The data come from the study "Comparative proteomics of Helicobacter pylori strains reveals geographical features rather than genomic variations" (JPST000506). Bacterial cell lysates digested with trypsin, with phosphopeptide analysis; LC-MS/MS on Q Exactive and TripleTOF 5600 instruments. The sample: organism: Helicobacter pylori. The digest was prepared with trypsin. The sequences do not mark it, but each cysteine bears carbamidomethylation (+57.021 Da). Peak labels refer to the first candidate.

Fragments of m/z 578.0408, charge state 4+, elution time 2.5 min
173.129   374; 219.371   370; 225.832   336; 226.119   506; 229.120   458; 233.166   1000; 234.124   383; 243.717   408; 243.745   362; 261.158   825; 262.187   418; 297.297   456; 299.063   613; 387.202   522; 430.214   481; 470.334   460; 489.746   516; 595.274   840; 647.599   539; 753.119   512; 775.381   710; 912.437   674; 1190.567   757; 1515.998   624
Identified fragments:
y6: 775.381
y7: 912.437
y10++: 595.274
b2: 261.158
b4-H2O: 387.202
a2: 233.166
Best hit: IFGSIVENFIGGYHGYFFNK 60%
Observed mass: 2308.134 Da